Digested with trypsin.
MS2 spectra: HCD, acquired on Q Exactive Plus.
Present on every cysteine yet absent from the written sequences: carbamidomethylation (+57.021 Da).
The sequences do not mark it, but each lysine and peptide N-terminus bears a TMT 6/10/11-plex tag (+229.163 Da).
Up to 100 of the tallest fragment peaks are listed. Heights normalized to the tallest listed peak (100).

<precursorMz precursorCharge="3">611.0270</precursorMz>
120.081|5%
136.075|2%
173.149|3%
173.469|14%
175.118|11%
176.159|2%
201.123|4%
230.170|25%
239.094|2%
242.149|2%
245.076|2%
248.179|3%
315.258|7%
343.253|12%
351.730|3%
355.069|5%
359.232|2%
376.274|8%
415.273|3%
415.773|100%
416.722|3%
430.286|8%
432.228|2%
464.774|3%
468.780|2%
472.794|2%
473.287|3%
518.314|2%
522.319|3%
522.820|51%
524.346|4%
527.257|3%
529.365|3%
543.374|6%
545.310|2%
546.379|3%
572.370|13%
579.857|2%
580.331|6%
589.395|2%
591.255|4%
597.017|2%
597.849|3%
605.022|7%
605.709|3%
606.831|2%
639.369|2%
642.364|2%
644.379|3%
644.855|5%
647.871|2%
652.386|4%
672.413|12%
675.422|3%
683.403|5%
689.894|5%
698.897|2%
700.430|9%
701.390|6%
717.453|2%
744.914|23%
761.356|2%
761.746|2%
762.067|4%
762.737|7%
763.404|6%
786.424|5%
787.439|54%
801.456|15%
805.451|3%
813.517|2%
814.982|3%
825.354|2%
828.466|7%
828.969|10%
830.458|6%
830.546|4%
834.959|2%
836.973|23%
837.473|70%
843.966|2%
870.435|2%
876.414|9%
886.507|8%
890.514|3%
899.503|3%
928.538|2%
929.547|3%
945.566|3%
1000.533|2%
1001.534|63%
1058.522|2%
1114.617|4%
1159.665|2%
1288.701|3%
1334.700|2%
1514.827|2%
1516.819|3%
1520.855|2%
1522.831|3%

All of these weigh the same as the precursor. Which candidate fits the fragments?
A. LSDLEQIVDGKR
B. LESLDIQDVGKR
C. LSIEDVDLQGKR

C

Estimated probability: 99%
Assigned peaks:
m/z 175.118: y1
m/z 201.123: internal SI
m/z 230.170: intact tag
m/z 242.149: internal LQ
m/z 245.076: internal ED
m/z 315.258: a1
m/z 343.253: b1
m/z 359.232: y4++
m/z 415.773: y5++
m/z 430.286: b2
m/z 464.774: y6-NH3++
m/z 473.287: y6++
m/z 522.820: y7++
m/z 543.374: b3
m/z 572.370: y3-NH3
m/z 580.331: y8++
m/z 589.395: y3
m/z 605.022: precursor-H2O+++
m/z 644.855: y9++
m/z 672.413: b4
m/z 700.430: y4-NH3
m/z 701.390: y10++
m/z 717.453: y4
m/z 744.914: y11++
m/z 787.439: b5
m/z 813.517: y5-NH3
m/z 830.546: y5
m/z 886.507: b6
m/z 928.538: y6-NH3
m/z 945.566: y6
m/z 1001.534: b7
m/z 1114.617: b8
m/z 1159.665: y8
m/z 1288.701: y9